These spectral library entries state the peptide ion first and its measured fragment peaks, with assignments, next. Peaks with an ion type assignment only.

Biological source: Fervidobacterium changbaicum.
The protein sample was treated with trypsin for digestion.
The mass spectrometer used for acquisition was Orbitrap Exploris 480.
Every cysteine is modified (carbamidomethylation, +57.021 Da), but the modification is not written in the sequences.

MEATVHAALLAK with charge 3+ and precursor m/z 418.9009
pk 129.102 1.000 y_1-H2O
pk 130.086 0.521 y_1-NH3
pk 147.113 0.702 y_1
pk 200.140 0.123 y_2-H2O
pk 201.123 0.218 y_2-NH3
pk 218.151 0.420 y_2
pk 233.096 0.508 a_2
pk 256.166 0.132 int(AAL)
pk 261.091 0.176 b_2
pk 284.124 0.154 int(EAT-H2O)
pk 302.133 0.098 int(EAT)
pk 331.234 0.093 y_3
pk 362.229 0.408 y_7++
pk 393.227 0.110 int(HAAL)
pk 409.223 0.073 int(ATVH)
pk 411.766 0.072 y_8++
pk 497.807 0.190 y_10++
pk 515.355 0.184 y_5
pk 553.319 0.171 y_11-H2O++
pk 562.325 0.078 y_11++
pk 586.390 0.334 y_6
pk 723.452 0.426 y_7
pk 822.517 0.103 y_8
ID confidence: high, 99%

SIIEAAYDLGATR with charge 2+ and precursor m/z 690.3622
pk 129.066 0.029 int(GA)
pk 136.076 0.183 imm(Y)
pk 173.128 0.964 a_2
pk 175.118 0.157 y_1
pk 201.087 0.062 int(EA)
pk 201.123 0.723 b_2
pk 215.139 0.239 int(IE-CO)
pk 243.133 0.345 int(IE)
pk 276.163 0.036 y_2
pk 296.198 0.056 b_3-H2O
pk 314.168 0.151 int(IEA)
pk 314.210 0.145 b_3
pk 347.203 0.050 y_3
pk 404.223 0.164 y_4
pk 443.246 0.075 b_4
pk 496.278 0.035 b_5-H2O
pk 517.309 0.522 y_5
pk 615.312 0.036 y_6-NH3
pk 632.334 0.289 y_6
pk 795.397 0.578 y_7
pk 866.435 0.677 y_8
pk 937.472 1.000 y_9
pk 1066.517 0.859 y_10
pk 1179.601 0.381 y_11
ID confidence: high, 99%

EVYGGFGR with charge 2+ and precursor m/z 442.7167
pk 120.081 0.191 imm(F)
pk 136.076 1.000 imm(Y)
pk 175.119 0.131 y_1
pk 201.123 0.842 a_2
pk 211.108 0.091 b_2-H2O
pk 215.114 0.073 y_2-NH3
pk 229.118 0.102 b_2
pk 436.231 0.199 y_4
pk 493.252 0.769 y_5
pk 656.315 0.689 y_6
ID confidence: high, 98%